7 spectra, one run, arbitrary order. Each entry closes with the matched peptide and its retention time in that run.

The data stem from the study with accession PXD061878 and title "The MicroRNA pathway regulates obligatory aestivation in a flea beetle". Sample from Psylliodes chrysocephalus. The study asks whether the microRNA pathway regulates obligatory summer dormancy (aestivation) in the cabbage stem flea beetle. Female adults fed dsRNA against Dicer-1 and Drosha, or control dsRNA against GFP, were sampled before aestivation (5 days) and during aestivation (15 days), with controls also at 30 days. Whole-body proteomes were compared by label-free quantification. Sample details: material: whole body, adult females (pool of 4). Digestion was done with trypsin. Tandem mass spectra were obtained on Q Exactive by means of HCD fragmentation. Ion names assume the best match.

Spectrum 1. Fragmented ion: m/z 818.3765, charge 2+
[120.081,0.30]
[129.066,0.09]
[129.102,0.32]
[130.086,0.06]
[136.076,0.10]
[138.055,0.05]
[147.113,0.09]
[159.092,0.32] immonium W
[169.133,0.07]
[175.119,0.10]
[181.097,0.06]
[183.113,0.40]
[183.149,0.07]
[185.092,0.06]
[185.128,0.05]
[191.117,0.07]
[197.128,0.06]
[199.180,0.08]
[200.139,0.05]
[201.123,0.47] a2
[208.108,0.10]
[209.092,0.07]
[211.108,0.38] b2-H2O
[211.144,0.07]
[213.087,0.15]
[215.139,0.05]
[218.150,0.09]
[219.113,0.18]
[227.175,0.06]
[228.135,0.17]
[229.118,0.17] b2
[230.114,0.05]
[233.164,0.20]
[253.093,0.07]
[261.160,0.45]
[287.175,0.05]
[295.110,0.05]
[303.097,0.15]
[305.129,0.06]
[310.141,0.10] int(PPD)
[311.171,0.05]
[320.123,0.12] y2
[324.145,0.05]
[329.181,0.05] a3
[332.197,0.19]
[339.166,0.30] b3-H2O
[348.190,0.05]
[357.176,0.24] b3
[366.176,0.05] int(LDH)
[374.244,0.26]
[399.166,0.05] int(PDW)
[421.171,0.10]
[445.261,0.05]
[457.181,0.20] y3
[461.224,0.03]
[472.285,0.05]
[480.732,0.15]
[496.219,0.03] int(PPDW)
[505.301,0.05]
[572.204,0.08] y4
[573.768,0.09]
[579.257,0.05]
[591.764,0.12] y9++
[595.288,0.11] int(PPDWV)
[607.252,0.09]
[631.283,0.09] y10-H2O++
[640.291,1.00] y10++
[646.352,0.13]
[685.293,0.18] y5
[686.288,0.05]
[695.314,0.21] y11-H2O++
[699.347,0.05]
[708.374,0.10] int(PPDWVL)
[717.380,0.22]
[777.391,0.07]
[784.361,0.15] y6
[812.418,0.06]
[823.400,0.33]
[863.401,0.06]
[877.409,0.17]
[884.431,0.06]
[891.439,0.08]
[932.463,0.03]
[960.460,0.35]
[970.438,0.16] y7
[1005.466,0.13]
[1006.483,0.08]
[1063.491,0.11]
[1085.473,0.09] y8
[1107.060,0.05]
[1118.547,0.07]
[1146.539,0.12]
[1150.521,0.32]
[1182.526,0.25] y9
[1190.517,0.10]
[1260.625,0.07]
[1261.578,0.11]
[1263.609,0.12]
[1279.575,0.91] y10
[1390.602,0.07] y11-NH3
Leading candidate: EVQPPDWVLDHWD (almost certain, 99%)
Eluted at 72.4 min

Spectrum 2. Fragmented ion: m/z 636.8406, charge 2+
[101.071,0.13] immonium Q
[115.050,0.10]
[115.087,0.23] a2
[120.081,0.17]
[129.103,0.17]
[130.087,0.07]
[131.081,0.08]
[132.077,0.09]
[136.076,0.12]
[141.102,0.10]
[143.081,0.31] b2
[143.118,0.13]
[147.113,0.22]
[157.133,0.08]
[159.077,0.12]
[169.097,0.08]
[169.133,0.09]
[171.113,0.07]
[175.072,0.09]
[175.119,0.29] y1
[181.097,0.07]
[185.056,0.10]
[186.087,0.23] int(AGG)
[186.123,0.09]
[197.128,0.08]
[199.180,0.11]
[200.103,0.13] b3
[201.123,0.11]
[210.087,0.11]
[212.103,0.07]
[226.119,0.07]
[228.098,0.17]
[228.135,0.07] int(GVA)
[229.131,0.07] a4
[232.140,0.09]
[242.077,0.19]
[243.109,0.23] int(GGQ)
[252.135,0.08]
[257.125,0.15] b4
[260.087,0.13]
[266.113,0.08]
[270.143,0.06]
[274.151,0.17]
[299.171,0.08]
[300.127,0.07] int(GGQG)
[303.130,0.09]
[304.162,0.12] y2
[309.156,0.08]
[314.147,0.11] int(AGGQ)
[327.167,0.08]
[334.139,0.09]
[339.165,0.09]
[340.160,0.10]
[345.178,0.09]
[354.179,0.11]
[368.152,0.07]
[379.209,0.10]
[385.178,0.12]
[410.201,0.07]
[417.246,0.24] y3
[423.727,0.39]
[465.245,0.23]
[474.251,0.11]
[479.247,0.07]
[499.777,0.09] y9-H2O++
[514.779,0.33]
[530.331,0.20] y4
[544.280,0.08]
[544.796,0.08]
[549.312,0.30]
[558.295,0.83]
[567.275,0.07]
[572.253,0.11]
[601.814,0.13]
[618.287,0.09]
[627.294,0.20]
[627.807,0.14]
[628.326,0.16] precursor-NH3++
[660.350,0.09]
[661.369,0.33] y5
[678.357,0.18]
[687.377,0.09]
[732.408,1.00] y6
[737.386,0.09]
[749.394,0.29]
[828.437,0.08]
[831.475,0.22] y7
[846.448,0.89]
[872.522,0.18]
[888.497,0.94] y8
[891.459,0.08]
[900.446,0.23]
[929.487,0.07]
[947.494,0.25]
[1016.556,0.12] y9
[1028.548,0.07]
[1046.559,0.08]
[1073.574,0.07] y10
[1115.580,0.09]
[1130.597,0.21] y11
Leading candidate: AAGGQGVAMILER (almost certain, 99%)
Eluted at 38.7 min

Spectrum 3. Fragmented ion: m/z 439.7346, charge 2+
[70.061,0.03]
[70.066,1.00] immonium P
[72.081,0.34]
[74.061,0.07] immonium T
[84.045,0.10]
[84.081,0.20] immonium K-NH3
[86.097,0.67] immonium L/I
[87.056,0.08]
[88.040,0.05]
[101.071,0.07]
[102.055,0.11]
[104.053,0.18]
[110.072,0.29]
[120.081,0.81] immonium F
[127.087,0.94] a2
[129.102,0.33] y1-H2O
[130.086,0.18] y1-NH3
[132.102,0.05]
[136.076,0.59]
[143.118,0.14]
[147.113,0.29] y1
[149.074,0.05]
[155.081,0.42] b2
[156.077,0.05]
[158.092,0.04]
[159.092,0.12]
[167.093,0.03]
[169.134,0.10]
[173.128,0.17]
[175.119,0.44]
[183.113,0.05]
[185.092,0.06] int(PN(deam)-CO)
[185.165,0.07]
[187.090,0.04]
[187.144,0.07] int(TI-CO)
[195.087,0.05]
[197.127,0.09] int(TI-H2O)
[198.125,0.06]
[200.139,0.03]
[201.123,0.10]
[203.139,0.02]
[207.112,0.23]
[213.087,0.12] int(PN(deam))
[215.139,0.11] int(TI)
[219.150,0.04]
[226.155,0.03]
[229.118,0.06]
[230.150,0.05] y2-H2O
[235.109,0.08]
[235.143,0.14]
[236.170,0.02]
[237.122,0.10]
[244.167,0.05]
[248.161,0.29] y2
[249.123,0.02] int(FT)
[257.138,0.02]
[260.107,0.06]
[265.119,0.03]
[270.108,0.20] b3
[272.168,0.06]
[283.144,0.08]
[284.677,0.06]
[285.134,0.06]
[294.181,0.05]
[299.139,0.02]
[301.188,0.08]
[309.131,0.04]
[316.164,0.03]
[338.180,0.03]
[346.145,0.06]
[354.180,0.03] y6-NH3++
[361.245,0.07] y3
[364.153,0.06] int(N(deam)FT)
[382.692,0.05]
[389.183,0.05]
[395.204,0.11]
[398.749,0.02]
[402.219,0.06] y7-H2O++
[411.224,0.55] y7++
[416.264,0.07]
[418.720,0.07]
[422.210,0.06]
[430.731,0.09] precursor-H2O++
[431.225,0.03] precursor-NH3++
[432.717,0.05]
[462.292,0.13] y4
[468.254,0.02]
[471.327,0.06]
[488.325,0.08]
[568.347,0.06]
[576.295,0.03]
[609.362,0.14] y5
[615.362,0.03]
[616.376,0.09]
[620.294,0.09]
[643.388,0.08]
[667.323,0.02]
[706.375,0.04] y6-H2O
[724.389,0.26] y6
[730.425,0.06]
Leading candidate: GPN(deam)FTITK (almost certain, 99%)
Eluted at 26.2 min

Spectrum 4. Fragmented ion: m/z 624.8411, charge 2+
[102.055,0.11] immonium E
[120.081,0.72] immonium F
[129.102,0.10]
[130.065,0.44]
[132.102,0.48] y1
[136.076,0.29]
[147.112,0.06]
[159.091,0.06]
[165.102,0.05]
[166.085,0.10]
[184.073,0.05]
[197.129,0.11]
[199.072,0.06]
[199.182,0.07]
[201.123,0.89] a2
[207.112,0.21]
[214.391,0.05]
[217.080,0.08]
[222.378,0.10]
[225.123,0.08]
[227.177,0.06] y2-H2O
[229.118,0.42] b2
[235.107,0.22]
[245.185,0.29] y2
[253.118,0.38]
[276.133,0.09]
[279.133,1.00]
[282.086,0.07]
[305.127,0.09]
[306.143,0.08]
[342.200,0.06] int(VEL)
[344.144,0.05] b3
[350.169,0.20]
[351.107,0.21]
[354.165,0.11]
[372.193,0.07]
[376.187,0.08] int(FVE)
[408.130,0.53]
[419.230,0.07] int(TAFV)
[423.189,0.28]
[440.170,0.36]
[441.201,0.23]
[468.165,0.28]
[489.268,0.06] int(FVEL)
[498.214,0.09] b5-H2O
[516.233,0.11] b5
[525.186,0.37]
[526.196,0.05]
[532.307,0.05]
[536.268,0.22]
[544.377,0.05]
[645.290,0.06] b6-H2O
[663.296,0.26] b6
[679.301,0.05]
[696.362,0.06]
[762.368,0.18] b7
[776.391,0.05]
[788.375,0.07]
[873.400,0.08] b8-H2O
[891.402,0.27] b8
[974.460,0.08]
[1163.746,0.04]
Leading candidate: DLDTAFVELIL (almost certain, 99%)
Eluted at 98.3 min

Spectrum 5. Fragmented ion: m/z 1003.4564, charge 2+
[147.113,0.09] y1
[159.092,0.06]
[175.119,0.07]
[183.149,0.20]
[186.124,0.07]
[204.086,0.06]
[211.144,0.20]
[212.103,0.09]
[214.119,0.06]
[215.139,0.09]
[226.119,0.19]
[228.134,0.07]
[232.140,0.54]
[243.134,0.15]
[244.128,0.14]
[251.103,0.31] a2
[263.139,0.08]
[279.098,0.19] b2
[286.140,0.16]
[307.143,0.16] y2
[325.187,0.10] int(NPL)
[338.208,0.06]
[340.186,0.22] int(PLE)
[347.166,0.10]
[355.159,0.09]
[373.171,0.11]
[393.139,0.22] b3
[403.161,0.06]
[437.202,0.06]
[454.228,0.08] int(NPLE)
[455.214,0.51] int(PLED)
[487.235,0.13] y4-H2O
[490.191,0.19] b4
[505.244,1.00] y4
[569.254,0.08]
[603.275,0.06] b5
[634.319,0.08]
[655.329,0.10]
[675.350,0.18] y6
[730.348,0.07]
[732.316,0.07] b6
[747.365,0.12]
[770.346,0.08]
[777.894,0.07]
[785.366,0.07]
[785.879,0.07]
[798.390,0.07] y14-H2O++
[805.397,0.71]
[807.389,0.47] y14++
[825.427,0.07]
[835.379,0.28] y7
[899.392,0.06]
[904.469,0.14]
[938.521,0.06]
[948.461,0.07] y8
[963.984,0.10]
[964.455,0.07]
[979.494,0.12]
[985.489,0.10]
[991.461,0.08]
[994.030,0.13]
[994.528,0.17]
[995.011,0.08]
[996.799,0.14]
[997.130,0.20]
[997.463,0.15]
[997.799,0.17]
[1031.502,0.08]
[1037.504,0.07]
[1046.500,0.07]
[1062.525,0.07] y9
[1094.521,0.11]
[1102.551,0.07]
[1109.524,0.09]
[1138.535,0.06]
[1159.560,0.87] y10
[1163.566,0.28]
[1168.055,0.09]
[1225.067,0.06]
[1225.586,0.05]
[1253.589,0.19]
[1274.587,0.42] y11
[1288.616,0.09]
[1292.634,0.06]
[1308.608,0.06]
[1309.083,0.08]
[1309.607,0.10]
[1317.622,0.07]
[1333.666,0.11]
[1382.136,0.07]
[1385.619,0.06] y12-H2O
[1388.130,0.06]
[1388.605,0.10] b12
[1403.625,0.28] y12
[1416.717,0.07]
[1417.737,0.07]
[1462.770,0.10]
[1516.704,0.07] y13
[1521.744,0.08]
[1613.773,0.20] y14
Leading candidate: DYNPLEDPNIC(cam)GLPTC(cam)K (almost certain, 99%)
Eluted at 63.2 min

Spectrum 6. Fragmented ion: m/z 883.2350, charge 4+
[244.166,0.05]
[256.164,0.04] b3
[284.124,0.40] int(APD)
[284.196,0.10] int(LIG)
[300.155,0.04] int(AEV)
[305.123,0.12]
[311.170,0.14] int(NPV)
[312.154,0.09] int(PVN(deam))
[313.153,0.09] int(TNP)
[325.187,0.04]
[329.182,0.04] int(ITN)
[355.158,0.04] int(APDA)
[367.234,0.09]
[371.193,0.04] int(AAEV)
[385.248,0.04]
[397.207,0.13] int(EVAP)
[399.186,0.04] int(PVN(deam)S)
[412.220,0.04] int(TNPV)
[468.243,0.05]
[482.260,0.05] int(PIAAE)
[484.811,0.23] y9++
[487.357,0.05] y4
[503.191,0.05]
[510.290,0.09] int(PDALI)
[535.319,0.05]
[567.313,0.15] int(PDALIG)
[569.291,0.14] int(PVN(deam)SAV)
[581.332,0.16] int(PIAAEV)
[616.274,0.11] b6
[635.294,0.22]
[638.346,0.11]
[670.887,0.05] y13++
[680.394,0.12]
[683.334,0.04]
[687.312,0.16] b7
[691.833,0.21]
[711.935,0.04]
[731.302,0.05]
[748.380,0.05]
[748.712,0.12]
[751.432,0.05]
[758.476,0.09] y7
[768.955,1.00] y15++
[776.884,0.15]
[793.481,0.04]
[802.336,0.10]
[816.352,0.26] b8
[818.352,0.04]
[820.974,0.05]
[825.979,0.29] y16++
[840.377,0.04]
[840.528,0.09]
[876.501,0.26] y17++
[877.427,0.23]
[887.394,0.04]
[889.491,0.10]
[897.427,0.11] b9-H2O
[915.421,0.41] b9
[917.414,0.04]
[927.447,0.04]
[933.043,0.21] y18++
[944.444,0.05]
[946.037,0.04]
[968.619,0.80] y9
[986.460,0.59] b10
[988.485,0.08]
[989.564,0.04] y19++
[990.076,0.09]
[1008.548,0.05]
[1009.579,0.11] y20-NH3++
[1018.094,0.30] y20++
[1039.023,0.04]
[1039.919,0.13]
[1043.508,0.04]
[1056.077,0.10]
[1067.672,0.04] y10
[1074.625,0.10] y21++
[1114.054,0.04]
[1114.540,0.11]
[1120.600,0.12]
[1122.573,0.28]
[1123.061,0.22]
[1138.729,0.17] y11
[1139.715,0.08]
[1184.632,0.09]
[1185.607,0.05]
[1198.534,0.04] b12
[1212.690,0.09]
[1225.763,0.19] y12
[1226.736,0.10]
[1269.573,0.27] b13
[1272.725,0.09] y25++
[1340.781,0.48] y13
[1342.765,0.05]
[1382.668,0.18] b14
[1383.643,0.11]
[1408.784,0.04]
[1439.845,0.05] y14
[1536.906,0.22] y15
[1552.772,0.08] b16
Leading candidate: ALAEC(cam)AAEVAPDALIGIITNPVN(deam)SAVPIAAEVLKK (highly likely, 95%)
Eluted at 84.6 min

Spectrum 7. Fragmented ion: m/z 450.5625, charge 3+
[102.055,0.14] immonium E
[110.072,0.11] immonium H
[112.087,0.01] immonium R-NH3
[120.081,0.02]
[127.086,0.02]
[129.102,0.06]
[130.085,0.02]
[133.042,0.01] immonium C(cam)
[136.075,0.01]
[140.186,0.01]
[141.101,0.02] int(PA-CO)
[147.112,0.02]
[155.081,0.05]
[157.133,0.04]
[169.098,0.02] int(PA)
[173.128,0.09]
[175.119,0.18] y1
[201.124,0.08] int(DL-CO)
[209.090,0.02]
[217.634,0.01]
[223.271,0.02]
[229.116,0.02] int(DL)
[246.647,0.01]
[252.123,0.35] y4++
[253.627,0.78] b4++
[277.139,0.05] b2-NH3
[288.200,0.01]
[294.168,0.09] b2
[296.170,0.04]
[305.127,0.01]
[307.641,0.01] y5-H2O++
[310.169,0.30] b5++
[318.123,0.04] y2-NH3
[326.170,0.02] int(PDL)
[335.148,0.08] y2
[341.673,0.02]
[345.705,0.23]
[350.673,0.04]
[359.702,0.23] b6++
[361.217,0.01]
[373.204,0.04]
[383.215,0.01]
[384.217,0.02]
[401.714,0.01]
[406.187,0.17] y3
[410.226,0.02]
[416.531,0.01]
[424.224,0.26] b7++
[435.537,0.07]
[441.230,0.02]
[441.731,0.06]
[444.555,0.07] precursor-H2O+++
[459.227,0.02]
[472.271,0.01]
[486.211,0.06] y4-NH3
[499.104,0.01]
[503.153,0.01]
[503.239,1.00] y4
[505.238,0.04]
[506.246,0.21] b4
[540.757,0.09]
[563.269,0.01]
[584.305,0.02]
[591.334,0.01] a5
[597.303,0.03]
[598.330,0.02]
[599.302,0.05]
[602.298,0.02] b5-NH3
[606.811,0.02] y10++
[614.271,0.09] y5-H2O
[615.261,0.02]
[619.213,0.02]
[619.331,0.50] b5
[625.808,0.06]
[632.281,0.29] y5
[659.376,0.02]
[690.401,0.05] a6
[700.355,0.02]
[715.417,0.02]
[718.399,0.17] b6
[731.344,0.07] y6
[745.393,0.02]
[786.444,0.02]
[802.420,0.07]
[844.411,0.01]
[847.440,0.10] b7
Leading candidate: HRPDLVEPAC(cam)R (almost certain, 99%)
Eluted at 16.4 min